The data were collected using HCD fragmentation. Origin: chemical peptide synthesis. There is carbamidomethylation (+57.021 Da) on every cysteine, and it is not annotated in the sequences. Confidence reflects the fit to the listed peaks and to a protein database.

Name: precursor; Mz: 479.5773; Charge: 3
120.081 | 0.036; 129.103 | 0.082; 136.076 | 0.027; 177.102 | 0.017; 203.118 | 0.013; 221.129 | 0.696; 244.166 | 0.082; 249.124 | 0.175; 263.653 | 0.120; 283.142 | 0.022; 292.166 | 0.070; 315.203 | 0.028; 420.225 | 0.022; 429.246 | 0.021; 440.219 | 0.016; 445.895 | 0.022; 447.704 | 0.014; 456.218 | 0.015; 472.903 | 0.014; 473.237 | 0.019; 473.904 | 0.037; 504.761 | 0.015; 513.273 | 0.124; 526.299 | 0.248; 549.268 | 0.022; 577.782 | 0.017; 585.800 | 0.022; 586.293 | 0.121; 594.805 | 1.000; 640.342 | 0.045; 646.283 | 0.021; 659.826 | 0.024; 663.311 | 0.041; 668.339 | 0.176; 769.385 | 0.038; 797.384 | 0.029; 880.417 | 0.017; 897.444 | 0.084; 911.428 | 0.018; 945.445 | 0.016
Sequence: TFYKQENPNAPK 99%
Chemical formula: C65H97N17O20; Share of listed intensity explained: 96%; Backbone bonds with an ion: 10 of 11; Observed mass: 1435.710 Da; Order not fixed by the main ion series: P11-K12
Interpreted peaks:
y2	244.17
y3	315.20
y4	429.25
y5	526.30
y5²⁺	263.65
y6	640.34
y7	769.39
y8	897.44
y9²⁺	513.27
y10²⁺	594.81
y11³⁺	445.90
b2	249.12
b5	668.34
b6	797.38
b7	911.43
b7²⁺	456.22
y1-H2O	129.10
y8-NH3	880.42
y8-H2O²⁺	440.22
y9-NH3²⁺	504.76
y10-H2O²⁺	585.80
y10-NH3²⁺	586.29
y11-NH3²⁺	659.83
b7-NH3²⁺	447.70
a2	221.13
p-NH3³⁺	473.90
int(PNA)	283.14
int(YK)	292.17
int(YKQ)	420.23
int(YKQE)	549.27
imm(F)	120.08
imm(Y)	136.08